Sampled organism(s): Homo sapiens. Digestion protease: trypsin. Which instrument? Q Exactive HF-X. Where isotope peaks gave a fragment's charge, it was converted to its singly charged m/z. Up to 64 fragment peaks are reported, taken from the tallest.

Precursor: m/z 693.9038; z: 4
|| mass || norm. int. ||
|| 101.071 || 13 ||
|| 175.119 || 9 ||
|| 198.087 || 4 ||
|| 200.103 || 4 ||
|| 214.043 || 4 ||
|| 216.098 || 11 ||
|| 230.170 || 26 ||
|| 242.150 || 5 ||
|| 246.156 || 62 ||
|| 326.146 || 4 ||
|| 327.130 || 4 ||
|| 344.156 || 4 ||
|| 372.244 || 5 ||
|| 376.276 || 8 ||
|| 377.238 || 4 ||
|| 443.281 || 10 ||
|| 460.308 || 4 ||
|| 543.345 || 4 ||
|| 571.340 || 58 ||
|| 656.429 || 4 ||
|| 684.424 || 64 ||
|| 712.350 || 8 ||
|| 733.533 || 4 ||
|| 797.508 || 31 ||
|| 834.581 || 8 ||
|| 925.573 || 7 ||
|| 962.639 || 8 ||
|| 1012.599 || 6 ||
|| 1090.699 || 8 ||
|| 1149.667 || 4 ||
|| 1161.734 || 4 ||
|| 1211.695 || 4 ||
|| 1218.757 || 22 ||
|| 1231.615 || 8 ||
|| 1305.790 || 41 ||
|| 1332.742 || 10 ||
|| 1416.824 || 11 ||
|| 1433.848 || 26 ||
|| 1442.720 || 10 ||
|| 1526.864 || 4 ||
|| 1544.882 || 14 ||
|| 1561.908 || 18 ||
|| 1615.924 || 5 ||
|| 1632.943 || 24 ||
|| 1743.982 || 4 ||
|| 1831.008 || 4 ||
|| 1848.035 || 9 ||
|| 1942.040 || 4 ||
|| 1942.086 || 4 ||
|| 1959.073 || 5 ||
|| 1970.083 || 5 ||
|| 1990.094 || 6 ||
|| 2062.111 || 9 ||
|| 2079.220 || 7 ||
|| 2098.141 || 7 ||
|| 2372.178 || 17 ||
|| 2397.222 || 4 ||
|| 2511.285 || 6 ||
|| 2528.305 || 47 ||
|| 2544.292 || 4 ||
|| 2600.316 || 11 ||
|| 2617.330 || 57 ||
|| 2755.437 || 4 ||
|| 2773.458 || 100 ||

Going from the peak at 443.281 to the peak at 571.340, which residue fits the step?
Taking the difference yields 128.059, in agreement with glutamine (Q), residue mass 128.059.

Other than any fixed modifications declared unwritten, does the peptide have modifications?
Yes, namely a TMT 6/10/11-plex tag on the N-terminus, a TMT 6/10/11-plex tag on K19 and a TMT 6/10/11-plex tag on K20.

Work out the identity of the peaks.
y1 +K(+229.16) 376.276
y2 +K(+229.16) 733.533
y3 +T 834.581
y4 +Q 962.639
y5 +Q 1090.699
y6 +A 1161.734
y7 +G 1218.757
y8 +S 1305.790
y9 +Q 1433.848
y10 +Q 1561.908
y11 +A 1632.943
y13 +SQ 1848.035
b2 +(+229.16)-AA 372.244
b3 +A 443.281
b4 +Q 571.340
b5 +L 684.424
b6 +L 797.508
b7 +Q 925.573
b8 +S 1012.599
b10 +QA 1211.695
y9-NH3 1416.824
y10-NH3 1544.882
y11-NH3 1615.924
y12-NH3 1743.982
y13-NH3 1831.008
y14-NH3 1959.073
a4 543.345
a5 656.429
int(QS-H2O) 198.087
int(AQ) 200.103
int(QS) 216.098
int(QL) 242.150
int(QSQ-H2O) 326.146
int(QSQ) 344.156
immonium Q 101.071
intact tag 230.170

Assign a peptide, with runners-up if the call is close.
(+229.16)-AAAQLLQSQAQQSGAQQTK(+229.16)K(+229.16) [0.99]

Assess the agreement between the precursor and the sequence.
theoretical_mz=693.9038; error=0.0 ppm.

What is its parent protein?
Septin-11 (SEPTIN11, Q9NVA2), residues 400 to 419.

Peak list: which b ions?
b2, b3, b4, b5, b6, b7, b8 and b10.